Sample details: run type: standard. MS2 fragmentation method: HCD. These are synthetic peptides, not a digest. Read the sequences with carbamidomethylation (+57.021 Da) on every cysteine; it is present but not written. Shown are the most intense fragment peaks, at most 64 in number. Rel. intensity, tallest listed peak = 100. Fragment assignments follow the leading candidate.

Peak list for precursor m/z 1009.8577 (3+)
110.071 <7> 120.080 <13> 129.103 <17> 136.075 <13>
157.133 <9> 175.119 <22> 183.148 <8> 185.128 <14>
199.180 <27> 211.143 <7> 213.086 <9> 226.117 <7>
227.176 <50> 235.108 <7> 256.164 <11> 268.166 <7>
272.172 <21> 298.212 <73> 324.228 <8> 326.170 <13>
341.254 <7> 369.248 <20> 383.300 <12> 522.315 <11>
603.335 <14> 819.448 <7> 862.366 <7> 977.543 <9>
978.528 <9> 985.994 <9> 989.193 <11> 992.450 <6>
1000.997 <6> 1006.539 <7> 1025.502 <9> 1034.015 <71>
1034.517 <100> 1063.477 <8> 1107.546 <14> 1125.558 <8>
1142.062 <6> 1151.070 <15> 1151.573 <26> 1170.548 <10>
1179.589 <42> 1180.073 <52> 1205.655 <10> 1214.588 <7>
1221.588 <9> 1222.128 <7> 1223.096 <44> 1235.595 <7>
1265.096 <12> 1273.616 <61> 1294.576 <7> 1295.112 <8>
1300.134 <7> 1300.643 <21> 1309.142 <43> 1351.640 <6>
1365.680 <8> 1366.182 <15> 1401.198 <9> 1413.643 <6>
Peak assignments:
m/z 110.071: imm(H)
m/z 120.080: imm(F)
m/z 136.075: imm(Y)
m/z 157.133: LA-CO internal
m/z 175.119: y1
m/z 183.148: LP-CO internal
m/z 185.128: LA internal
m/z 199.180: a2
m/z 211.143: LP internal
m/z 227.176: b2
m/z 235.108: SF internal
m/z 256.164: ALA internal
m/z 272.172: y2
m/z 298.212: b3
m/z 369.248: LALA internal
m/z 522.315: y4
m/z 603.335: y10++
m/z 1025.502: y18-NH3++
m/z 1034.015: y18++
m/z 1034.517: y18++ 13C
m/z 1107.546: y19++
m/z 1142.062: y20-H2O++
m/z 1151.070: y20++
m/z 1151.573: y20++ 13C
m/z 1179.589: y21++
m/z 1214.588: y22-NH3++
m/z 1223.096: y22++
m/z 1265.096: y23-NH3++
m/z 1273.616: y23++
m/z 1300.134: y24-H2O++
m/z 1300.643: y24-H2O++ 13C
m/z 1309.142: y24++
m/z 1365.680: y25++
m/z 1366.182: y25++ 13C
m/z 1401.198: y26++
Proposed sequence: LLALATSGSFPGQYTEADLDRIGEHLPR - high
Molecular formula: C134H211N37O43; Monoisotopic mass: 3026.5461 Da; Explained intensity: 74%; Bond coverage: 13 of 27; Order taken from the database: P11-D18, L19-E24, H25-L26